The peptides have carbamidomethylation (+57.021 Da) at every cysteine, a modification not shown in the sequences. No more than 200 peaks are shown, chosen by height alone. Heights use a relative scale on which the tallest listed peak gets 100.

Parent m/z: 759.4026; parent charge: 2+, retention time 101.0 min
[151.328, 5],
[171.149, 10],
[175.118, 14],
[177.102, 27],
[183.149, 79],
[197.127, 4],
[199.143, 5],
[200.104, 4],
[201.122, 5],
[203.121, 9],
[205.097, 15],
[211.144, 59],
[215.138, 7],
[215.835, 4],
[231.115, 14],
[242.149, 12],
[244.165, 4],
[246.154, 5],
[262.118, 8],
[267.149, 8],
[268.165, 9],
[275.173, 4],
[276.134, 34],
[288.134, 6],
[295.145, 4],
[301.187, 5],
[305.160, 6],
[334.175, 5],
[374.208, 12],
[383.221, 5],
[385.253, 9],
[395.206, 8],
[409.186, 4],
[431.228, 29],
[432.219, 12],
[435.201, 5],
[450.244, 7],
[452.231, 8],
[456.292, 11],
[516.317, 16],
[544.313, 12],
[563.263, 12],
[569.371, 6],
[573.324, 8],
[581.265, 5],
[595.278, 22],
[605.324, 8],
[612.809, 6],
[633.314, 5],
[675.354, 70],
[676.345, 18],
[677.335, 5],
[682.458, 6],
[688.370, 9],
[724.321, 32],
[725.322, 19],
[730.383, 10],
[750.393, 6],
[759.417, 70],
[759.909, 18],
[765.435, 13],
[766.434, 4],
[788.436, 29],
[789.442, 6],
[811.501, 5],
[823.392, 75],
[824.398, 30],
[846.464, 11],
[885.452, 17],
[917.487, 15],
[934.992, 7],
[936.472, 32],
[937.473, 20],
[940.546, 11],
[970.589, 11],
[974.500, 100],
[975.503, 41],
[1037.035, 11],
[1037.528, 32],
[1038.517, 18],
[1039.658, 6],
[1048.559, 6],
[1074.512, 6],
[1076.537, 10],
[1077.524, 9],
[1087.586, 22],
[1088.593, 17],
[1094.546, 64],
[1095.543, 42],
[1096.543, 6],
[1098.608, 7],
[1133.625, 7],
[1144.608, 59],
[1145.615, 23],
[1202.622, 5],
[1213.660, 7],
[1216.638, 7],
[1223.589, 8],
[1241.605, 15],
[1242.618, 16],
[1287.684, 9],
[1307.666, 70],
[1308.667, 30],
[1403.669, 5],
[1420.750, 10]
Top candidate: PLYGLGELPQGFAR (0.99)
PTMs: none
Monoisotopic mass: 1516.8038 Da
Precursor mass error: -8.7 ppm
Share of listed intensity explained: 46%
Fragment assignments:
y1 175.12
y2 246.15
y4 450.24
y6 675.35
y7 788.44
y8 917.49
y9 974.50
y10 1087.59
y11 1144.61
y12 1307.67
y13 1420.75
b2 211.14
b3 374.21
b4 431.23
b5 544.31
b7 730.38
a2 183.15
a5 516.32
parent-H2O²⁺ 750.39
int GF-CO 177.10
int GF 205.10
int GFA 276.13
int LYG 334.18
y7+i 789.44
y9+i 975.50
y10+i 1088.59
y11+i 1145.62
y12+i 1308.67

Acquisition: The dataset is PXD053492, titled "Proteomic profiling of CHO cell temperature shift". The sample under study is from Cricetulus griseus. Peptides were generated by digestion with trypsin. Peptides were fragmented with HCD and the spectra were recorded on Orbitrap Eclipse.